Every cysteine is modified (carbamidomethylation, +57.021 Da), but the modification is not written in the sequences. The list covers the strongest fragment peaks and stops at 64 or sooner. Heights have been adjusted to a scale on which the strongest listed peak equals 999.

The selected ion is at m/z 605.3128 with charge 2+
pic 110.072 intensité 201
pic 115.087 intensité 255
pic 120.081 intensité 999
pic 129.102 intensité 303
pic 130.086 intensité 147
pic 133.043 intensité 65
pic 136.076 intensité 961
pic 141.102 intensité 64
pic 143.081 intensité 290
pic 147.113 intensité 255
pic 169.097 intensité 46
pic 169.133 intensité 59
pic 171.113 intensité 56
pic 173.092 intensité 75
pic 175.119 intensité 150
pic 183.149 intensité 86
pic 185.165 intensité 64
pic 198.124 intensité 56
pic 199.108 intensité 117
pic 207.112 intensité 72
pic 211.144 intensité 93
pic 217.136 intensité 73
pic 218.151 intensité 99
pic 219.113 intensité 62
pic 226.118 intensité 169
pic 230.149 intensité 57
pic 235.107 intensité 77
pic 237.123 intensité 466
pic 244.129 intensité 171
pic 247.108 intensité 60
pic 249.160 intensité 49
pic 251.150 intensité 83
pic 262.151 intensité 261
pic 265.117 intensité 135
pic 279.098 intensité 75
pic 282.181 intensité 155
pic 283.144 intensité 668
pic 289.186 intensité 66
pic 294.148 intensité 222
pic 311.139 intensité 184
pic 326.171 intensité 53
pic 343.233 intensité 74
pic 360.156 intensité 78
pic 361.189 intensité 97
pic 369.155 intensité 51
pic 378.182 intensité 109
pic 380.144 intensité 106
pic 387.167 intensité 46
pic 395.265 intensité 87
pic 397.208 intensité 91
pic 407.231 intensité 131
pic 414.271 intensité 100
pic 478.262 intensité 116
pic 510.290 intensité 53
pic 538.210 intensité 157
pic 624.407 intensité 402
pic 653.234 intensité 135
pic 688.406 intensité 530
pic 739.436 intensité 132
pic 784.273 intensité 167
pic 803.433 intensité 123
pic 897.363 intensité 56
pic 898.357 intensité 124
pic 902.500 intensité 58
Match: AATYDPLALM[+15.9949]K
ID confidence: secure, 99%
Modified residues: oxidation on M10; Calculated monoisotopic mass: 1208.6111 Da; Error: -0.1 ppm; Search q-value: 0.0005; Observed mass: 1208.611 Da
Marked peaks: y1 at 147.113 | y2 at 294.148 | y3 at 407.231 | y6 at 688.406 | y7 at 803.433 | b2 at 143.081 | b3 at 244.129 | y1-H2O at 129.102 | y1-NH3 at 130.086 | y2-CH4SO at 230.149 | y3-CH4SO at 343.233 | y4-CH4SO at 414.271 | y6-CH4SO at 624.407 | y7-CH4SO at 739.436 | y8-CH4SO at 902.500 | b3-H2O at 226.118 | a2 at 115.087 | internal-PLA at 282.181 | internal-DPL at 326.171 | internal-TYD at 380.144 | internal-PLAL at 395.265 | internal-DPLA at 397.208 | imm. Y at 136.076

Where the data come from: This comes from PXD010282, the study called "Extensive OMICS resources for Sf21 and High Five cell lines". Organisms in this study: Spodoptera frugiperda and Trichoplusia ni. Experimental condition: strain: Sf21; material: cells; extract: tryptic peptides, high pH reversed-phase prefractionated; method: MaxQuant Andromeda peak list, HCD FTMS. Peptides were generated by digestion with trypsin. Multiply charged fragments may be listed at their singly charged m/z, since the data were charge-deconvoluted.